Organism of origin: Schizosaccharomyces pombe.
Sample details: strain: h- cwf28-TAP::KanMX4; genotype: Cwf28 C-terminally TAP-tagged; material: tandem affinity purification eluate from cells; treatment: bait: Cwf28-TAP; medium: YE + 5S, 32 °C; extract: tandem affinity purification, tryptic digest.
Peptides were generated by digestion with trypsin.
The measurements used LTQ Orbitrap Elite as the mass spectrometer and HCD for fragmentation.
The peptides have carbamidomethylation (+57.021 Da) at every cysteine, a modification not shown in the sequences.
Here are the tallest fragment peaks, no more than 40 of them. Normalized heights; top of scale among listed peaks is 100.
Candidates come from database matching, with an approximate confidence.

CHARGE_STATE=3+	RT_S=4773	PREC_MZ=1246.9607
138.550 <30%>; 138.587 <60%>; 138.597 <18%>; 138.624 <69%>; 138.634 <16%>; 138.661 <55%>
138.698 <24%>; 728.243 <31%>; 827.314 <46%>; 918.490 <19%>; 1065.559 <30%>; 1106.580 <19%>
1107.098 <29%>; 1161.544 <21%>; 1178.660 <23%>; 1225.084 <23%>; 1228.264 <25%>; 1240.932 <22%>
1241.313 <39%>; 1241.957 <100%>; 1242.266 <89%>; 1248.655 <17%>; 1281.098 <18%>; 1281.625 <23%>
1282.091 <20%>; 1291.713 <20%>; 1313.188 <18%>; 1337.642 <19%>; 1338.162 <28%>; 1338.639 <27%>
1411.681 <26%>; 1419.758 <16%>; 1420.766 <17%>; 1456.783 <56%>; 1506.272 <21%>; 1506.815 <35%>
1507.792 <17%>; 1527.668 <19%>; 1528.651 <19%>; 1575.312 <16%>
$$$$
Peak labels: {"y_26^2": 1456.78, "b_7": 827.31, "b_6": 728.24, "y_10": 1065.56, "y_11": 1178.66, "parent-H2O^3": 1240.93, "y_27^2": 1506.27, "y_12": 1291.71, "b_14": 1527.67, "y_19^2": 1106.58, "y_9": 918.49, "b_23^2": 1337.64, "b_22^2": 1281.10, "y_23^2": 1313.19, "y_13+i": 1420.77, "y_13": 1419.76}
Ranking:
1. CMSQ[-17.0265]THVSSISNLVWLNELHQLLFSTSNGAILR (long shot)